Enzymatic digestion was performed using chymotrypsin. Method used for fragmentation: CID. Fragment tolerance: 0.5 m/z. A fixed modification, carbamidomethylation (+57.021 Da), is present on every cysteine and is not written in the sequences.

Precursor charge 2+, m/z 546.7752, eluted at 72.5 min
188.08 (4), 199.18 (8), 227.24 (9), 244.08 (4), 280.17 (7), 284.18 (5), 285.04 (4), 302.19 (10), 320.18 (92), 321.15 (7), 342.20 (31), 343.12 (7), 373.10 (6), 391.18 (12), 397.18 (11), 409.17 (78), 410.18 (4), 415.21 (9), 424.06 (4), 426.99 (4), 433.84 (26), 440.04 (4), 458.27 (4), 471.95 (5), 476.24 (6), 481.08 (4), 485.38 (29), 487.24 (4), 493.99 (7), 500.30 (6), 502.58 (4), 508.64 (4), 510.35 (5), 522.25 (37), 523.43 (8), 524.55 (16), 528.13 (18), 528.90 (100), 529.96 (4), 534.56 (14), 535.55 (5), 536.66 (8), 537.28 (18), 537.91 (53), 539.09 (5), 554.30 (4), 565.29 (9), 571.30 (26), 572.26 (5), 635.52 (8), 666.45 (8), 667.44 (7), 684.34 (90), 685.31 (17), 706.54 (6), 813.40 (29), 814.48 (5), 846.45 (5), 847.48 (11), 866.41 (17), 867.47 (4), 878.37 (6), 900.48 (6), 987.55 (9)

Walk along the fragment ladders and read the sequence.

The precursor is at m/z 546.7752, its charge is 2+, and its neutral mass is 1091.536 Da.

Reading from the C-terminal end, the y series starts at water plus a proton (19.018):
y? 280.17: +261.15 = possibly C(+57.02) + T, or F + N, or M(+15.99) + N (order not shown)
y? 409.17: +129.00 = E
y? 522.25: +113.08 = L/I
y? 878.37: +356.12 = a gap of unknown composition
Between the last y ion and the whole peptide (MH+): 214.17 = possibly D + V, or L/I + T (order not shown)

b ladder, read from the N-terminal end, beginning with a proton (1.007):
b? 458.27: +457.26 = a gap of unknown composition
b? 571.30: +113.03 = L/I
b? 684.34: +113.04 = L/I
b? 813.40: +129.06 = E
b? 900.48: +87.08 = S
b? 987.55: +87.07 = S
MH+ - H2O - last b ion: 86.98 = S

Across the two ladders, b 458.27 to the complement of y 878.37: 243.09 = possibly D + K/Q, or E + N, or G + W, or R + S (order not shown)

These steps get as far as {214.17}{243.09}LLESSS, leaving the gaps open. Mass does not tell L from I, so L stands for either.

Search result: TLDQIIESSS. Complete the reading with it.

Gap 214.17 -> TL (214.132)
Gap 243.09 -> DQ (243.086)
Peptide mass: 1091.535 Da (calculated).

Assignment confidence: near certain
Peak labels:
280.17	y3
409.17	y4
522.25	y5
878.37	y8
458.27	b4
571.30	b5
684.34	b6
813.40	b7
900.48	b8
987.55	b9
391.18	y4-H2O
554.30	b5-NH3
666.45	b6-H2O
302.19	a3
537.91	prec-H2O^2+
410.18	y4 iso1
523.43	y5 iso1
572.26	b5 iso1
685.31	b6 iso1
814.48	b7 iso1